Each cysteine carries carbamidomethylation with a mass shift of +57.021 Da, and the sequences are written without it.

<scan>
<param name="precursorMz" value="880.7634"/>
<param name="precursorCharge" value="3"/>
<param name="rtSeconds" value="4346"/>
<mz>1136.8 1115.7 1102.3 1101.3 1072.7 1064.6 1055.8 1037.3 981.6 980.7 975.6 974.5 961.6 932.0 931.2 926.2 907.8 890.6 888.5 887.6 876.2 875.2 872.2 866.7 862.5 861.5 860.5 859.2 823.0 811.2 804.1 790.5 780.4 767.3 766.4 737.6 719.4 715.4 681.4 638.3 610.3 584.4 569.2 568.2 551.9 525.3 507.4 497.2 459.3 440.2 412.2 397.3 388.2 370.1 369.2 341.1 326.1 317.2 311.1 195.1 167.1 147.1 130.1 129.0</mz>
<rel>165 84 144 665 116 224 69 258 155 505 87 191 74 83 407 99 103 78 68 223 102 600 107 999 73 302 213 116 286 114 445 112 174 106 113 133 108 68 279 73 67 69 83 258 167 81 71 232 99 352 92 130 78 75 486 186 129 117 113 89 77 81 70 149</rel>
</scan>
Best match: (+43.01)-MGHAGAIVSGGQGGAEDKIAAMEAAGIK [more likely than not, 80%]
Peak assignments: {"y(24) 2+": 1101.3, "precursor-H2O 3+": 875.2, "y(21) 2+": 980.7, "b(3)": 369.2, "y(26) 3+": 804.1, "y(20) 2+": 931.2, "b(4)": 440.2, "y(9)": 861.5, "y(27) 3+": 823.0, "b(7)": 681.4, "b(6)": 568.2, "y(22) 2+": 1037.3, "b(5)": 497.2, "y(19) 2+": 887.6, "y(10)": 974.5, "a(3) or b(7) 2+": 341.1, "b(8)": 780.4, "y(11) 2+": 551.9, "y(25) 2+": 1136.8, "y(1)-H2O": 129.0, "y(3)": 317.2, "y(18) 2+": 859.2, "y(23) 2+": 1072.7, "y(16) 2+": 766.4, "y(8)": 790.5, "y(7)": 719.4, "y(5)": 459.3, "b(20) 2+": 926.2, "a(4)": 412.2, "y(10) 13C": 975.6, "b(6) 13C": 569.2, "y(1) or a(1)": 147.1, "b(19) 2+": 890.6, "y(4)": 388.2, "b(3) 13C": 370.1, "b(21) 2+": 961.6, "y(9) 13C": 862.5, "y(23) 3+": 715.4}

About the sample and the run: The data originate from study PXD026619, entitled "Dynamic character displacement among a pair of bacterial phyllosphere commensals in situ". Species listed for the study: Rhizobium sp. Leaf68 and Sphingomonas sp. Leaf257. The peptides result from digestion with trypsin. The measurements used Orbitrap Fusion as the mass spectrometer and HCD for fragmentation. Fragments were measured at unit resolution, so match them within 0.5 m/z.